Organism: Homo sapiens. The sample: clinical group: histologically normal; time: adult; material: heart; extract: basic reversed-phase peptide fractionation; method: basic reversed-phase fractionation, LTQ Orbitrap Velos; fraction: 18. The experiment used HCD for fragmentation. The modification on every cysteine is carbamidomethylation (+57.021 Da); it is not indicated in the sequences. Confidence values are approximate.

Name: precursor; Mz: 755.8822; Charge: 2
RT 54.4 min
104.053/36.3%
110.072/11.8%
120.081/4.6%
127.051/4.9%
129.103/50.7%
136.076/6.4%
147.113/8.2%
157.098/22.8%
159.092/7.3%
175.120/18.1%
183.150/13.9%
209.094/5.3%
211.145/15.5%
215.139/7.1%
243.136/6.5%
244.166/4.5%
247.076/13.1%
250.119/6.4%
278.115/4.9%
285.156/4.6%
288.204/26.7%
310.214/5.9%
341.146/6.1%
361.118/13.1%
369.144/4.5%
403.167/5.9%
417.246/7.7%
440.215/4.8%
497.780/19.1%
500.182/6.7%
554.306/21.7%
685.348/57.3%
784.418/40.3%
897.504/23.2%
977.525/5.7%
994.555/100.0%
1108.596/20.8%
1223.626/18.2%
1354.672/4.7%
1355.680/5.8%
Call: GVMDNPLVMHQ(deam)LR [confident, 99%]
Modified residues: deamidation on Q11; Matched intensity: 90%; Backbone bonds with an ion: 11 of 12; Neutral mass: 1509.750 Da
Assigned peaks:
mz,ion
104.053,M immonium
110.072,H immonium
129.103,a2
157.098,b2
175.120,y1
183.150,internal-PL-CO
211.145,internal-PL
215.139,internal-Q(deam)L-CO
243.136,internal-Q(deam)L
247.076,internal-MD
288.204,y2
310.214,internal-PLV
361.118,internal-MDN
403.167,b4
417.246,y3
440.215,internal-DNPL
497.780,y8^2
500.182,b5-NH3
554.306,y4
685.348,y5
784.418,y6
897.504,y7
977.525,y8-NH3
994.555,y8
1108.596,y9
1223.626,y10
1354.672,y11
1355.680,y11+i